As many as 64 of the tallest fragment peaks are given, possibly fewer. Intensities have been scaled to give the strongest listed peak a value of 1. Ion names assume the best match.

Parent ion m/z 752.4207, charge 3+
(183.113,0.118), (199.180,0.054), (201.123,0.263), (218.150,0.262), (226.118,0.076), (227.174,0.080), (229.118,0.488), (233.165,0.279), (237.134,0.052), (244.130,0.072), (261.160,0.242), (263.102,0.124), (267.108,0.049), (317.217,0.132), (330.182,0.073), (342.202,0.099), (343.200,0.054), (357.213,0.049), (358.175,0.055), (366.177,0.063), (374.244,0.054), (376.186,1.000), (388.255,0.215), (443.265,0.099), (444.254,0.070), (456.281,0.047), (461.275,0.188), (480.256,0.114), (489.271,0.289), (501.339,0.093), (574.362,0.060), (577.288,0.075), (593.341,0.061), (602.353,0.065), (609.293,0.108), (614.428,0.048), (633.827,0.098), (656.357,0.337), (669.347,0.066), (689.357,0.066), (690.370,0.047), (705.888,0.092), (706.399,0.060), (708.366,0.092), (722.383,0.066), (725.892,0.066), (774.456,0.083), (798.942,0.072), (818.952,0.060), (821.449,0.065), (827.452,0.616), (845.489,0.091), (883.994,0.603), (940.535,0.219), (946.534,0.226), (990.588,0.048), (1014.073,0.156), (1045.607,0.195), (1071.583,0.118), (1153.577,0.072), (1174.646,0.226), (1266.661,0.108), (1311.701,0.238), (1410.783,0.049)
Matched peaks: 218.15: y2 +AK; 317.22: y3 +V; 388.26: y4 +A; 501.34: y5 +I; 614.43: y6 +L; 774.46: y7 +C[Carbamidomethyl]; 946.53: y9 +TA; 1045.61: y10 +V; 1174.65: y11 +E; 1311.70: y12 +H; 656.36: y12 2+; 798.94: y15 2+ +SVV; 827.45: y16 2+ +G; 883.99: y17 2+ +L; 940.54: y18 2+ +L; 1014.07: y19 2+ +F; 1071.58: y20 2+ +D; 229.12: b2 +LD; 376.19: b3 +F; 489.27: b4 +L; 602.35: b5 +L; 705.89: b13 2+; 358.18: b3-H2O; 201.12: a2; 461.28: a4; 574.36: a5; 199.18: int. LL-CO; 226.12: int. GSV-H2O; 227.17: int. LL; 233.17: int. FL-CO; 237.13: int. VH; 244.13: int. GSV; 261.16: int. FL; 263.10: int. DF; 267.11: int. HE; 343.20: int. GSVV; 357.21: int. LGSV; 366.18: int. VHE; 374.24: int. FLL; 706.40: b13 2+ M+1
Match: LDFLLGSVVHEVTAC[Carbamidomethyl]LIAVAK (99%)
Molecular formula: C103H171N25O29S; Calculated mass: 2254.2395 Da; Bonds covered: 17 of 20; Source protein: Transport and Golgi organization protein 6 homolog (TANGO6, Q9C0B7); Protein positions: 988-1008; Taxon: Homo sapiens; Neutral mass: 2254.240 Da

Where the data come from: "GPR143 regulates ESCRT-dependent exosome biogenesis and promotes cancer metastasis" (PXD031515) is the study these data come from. The sample analysed here came from Homo sapiens. Instrument of acquisition: Q Exactive.